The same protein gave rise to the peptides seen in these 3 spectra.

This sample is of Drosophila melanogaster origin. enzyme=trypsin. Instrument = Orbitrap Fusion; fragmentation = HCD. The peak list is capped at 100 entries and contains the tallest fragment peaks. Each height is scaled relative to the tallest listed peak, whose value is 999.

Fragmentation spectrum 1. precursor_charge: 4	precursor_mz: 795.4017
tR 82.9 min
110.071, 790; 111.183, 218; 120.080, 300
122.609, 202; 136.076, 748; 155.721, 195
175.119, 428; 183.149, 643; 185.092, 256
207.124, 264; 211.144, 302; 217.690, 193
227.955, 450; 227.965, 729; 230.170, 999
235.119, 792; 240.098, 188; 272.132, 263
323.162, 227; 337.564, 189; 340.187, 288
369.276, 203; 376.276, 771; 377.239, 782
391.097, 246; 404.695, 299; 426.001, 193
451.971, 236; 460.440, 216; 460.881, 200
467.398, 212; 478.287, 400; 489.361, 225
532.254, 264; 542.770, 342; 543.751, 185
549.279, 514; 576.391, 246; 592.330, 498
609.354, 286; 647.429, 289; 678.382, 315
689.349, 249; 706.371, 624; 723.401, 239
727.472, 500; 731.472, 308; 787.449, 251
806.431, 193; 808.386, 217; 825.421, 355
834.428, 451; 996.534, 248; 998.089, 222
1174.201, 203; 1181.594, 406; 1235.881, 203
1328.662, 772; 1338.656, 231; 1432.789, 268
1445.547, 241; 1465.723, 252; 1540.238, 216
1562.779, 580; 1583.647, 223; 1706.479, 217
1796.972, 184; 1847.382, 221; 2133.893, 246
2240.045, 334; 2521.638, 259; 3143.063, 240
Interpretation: [TMT6plex]-FTNNQQSPLELDPHFGEGIYLPNYR
Assignment confidence: firm
Peaks accounted for:
mz,ion
175.119,y1
549.279,y4
825.421,y6
1181.594,y10
1328.662,y11
1465.723,y12
1562.779,y13
377.239,b1
478.287,b2
592.330,b3
706.371,b4
834.428,b5
532.254,y4-NH3
689.349,b4-NH3
806.431,a5
340.187,int(PLE)
110.071,Imm-H
120.080,Imm-F
136.076,Imm-Y
230.170,intact tag

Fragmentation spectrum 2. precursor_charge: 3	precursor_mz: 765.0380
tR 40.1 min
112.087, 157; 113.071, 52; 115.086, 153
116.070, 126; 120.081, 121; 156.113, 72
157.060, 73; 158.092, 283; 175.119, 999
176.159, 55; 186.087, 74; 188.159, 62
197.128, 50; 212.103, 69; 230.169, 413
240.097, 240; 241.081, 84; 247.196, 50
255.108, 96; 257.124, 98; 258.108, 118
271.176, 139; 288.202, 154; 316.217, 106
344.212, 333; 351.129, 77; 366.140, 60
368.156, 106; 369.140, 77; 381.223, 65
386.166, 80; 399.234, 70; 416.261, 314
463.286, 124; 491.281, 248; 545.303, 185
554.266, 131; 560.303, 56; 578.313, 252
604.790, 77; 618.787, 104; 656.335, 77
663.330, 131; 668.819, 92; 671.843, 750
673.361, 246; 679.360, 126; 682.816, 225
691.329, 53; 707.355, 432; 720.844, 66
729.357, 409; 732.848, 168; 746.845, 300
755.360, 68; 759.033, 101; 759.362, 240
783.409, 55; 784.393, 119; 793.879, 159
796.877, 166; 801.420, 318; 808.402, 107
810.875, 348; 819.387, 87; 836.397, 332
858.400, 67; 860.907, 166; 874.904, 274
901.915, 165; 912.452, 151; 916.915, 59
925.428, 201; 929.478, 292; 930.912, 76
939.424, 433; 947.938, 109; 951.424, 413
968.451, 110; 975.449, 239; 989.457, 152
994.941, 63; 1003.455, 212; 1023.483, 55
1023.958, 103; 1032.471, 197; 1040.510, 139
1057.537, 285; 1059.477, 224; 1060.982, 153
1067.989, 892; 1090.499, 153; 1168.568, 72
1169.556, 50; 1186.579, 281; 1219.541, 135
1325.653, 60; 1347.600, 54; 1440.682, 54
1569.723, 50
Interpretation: [TMT6plex]-NFSEEDREQQQQEQLR
Assignment confidence: firm
Peaks accounted for:
mz,ion
175.119,y1
288.202,y2
416.261,y3
545.303,y4
673.361,y5
801.420,y6
929.478,y7
1057.537,y8
1186.579,y9
671.843,y10^2
729.357,y11^2
793.879,y12^2
858.400,y13^2
901.915,y14^2
975.449,y15^2
344.212,b1
491.281,b2
578.313,b3
707.355,b4
836.397,b5
951.424,b6
554.266,b7^2
618.787,b8^2
682.816,b9^2
746.845,b10^2
810.875,b11^2
874.904,b12^2
939.424,b13^2
1003.455,b14^2
158.092,y1-NH3
271.176,y2-NH3
399.234,y3-NH3
656.335,y5-NH3
783.409,y6-H2O
784.393,y6-NH3
912.452,y7-NH3
1040.510,y8-NH3
1168.568,y9-H2O
1169.556,y9-NH3
1325.653,y10-NH3
663.330,y10-NH3^2
1440.682,y11-NH3
720.844,y11-NH3^2
1569.723,y12-NH3
560.303,b3-H2O
1090.499,b7-NH3
1219.541,b8-NH3
1347.600,b9-NH3
930.912,b13-NH3^2
994.941,b14-NH3^2
316.217,a1
463.286,a2
679.360,a4
808.402,a5
759.033,parent-H2O^3
759.362,parent-NH3^3
240.097,int(EQ-H2O)
257.124,int(QQ)
258.108,int(EQ)
368.156,int(EQQ-H2O)
386.166,int(EQQ)
112.087,Imm-R-NH3
120.081,Imm-F
230.169,intact tag

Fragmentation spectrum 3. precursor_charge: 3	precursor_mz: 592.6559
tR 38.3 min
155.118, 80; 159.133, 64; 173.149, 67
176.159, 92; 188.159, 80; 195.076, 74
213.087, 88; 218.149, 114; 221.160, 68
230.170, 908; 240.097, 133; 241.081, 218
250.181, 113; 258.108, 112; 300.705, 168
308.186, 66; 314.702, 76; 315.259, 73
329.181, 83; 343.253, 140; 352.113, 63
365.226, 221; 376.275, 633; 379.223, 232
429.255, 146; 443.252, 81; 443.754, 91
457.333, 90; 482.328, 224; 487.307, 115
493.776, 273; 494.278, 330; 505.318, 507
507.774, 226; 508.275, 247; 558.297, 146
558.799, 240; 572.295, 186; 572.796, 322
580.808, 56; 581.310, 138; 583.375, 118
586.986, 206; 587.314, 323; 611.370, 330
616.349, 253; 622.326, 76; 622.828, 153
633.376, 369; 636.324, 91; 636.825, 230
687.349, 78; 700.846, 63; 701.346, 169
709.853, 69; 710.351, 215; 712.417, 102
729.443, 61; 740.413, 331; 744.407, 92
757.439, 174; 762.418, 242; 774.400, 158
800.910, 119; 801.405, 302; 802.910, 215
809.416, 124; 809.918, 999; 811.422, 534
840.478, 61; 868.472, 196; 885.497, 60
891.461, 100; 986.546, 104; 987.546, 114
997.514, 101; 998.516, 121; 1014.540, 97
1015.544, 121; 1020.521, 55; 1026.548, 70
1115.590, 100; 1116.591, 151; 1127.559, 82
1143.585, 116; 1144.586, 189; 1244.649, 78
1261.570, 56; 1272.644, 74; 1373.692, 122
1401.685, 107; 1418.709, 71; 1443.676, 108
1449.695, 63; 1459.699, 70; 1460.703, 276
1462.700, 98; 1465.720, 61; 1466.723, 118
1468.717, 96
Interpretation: [TMT6plex]-LREEQEEQEK[TMT6plex]
Assignment confidence: firm
Peaks accounted for:
mz,ion
376.275,y1
505.318,y2
633.376,y3
762.418,y4
891.461,y5
343.253,b1
250.181,b2^2
314.702,b3^2
757.439,b4
379.223,b4^2
885.497,b5
443.252,b5^2
1014.540,b6
507.774,b6^2
1143.585,b7
572.295,b7^2
636.324,b8^2
700.846,b9^2
487.307,y2-H2O
616.349,y3-NH3
308.186,y3-H2O^2
744.407,y4-H2O
482.328,b2-NH3
611.370,b3-NH3
740.413,b4-NH3
868.472,b5-NH3
997.514,b6-NH3
315.259,a1
729.443,a4
986.546,a6
1115.590,a7
586.986,parent-NH3^3
230.170,intact tag
443.754,b5^2 M+1
508.275,b6^2 M+1
587.314,parent-NH3^3 M+1
987.546,a6 M+1
998.516,b6-NH3 M+1
1015.544,b6 M+1

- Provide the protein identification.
  Glutactin (Glt, P33438).

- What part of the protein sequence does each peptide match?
  FTNNQQSPLELDPHFGEGIYLPNYR (565-589), NFSEEDREQQQQEQLR (810-825), LREEQEEQEK (991-1000).

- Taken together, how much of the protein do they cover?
  Sequence coverage is 5% (51 of 1026 residues).